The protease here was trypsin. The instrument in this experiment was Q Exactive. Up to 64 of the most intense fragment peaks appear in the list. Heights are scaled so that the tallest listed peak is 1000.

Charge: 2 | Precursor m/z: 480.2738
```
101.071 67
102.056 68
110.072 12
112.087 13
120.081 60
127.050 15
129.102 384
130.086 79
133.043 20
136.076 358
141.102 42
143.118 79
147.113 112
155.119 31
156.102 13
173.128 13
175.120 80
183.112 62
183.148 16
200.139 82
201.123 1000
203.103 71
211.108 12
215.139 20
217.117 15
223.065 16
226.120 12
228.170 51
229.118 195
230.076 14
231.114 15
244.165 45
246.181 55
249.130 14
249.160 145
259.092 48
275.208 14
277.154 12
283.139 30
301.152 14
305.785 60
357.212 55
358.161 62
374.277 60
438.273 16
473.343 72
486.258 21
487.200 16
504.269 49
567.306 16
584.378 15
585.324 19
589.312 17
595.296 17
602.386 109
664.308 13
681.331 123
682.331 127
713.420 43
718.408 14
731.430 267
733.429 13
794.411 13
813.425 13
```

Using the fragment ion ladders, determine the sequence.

The neutral mass calculated from the precursor m/z 480.2738 and charge 2+ is 958.533 Da.

y series, C-terminal end first, starting from the mass of water plus a proton (19.018):
y1 147.113: +128.095 = K
y2 275.208: +128.095 = K
y3 374.277: +99.069 = V
y4 473.343: +99.066 = V
y5 602.386: +129.043 = E
y6 731.430: +129.044 = E
Remaining mass between the last y ion and MH+: 228.11 = a gap, perhaps D + L/I, or E + V, or M + P

Here is the b series, read from the N-terminus and starting from a proton (1.007):
b2 229.118: +228.111 = a gap, perhaps D + L/I, or E + V, or M + P
b3 358.161: +129.043 = E
b4 487.200: +129.039 = E

Sequence with mass gaps: [gap 228.111]EEVVKK.

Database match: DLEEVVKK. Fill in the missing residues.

Gap 228.111 -> DL (228.111)
Total: 958.534 Da calculated, 958.533 Da from the precursor.

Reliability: almost certain
Ions assigned: [(102.06, "imm. E"), (129.10, "y1-H2O"), (130.09, "y1-NH3"), (147.11, "y1"), (201.12, "a2"), (211.11, "b2-H2O"), (228.17, "internal VK"), (229.12, "b2"), (259.09, "internal EE"), (275.21, "y2"), (357.21, "y6-H2O^2+"), (358.16, "b3"), (374.28, "y3"), (473.34, "y4"), (487.20, "b4"), (584.38, "y5-H2O"), (602.39, "y5"), (713.42, "y6-H2O"), (731.43, "y6")]